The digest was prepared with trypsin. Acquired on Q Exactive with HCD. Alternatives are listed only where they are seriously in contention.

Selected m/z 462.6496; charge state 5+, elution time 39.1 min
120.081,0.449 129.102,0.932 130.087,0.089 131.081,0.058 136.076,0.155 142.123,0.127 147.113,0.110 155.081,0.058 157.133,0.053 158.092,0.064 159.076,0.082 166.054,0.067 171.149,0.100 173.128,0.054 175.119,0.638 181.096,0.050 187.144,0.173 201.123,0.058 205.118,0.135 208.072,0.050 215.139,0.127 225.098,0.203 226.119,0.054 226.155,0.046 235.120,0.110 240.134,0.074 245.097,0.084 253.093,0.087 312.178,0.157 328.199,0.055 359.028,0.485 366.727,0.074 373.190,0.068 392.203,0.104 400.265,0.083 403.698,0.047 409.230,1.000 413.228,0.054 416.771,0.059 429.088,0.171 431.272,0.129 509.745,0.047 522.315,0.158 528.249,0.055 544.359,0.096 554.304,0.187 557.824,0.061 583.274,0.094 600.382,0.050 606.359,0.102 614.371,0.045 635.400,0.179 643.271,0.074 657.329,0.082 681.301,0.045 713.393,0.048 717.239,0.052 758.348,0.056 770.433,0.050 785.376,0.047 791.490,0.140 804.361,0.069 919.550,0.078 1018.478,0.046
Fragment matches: y1 (175.119), y2 (312.178), y3 (409.230), y3++ (205.118), y4 (522.315), y5 (635.400), y7 (791.490), y8 (919.550), b2 (215.139), b10++ (509.745), y1-NH3 (158.092), y3-NH3 (392.203), a2 (187.144), TG-CO internal (131.081), TG internal (159.076), PH internal (235.120), PM[+15.9949] internal (245.097), PM[+15.9949]K internal (373.190), immonium F (120.081)
Interpretation: ITGGNDKQGFPM[+15.9949]KQGVLLPHR [probable, 90%]
Formula: C101H165N31O29S
Theoretical neutral mass: 2308.2110 Da
Precursor neutral mass: 2308.212 Da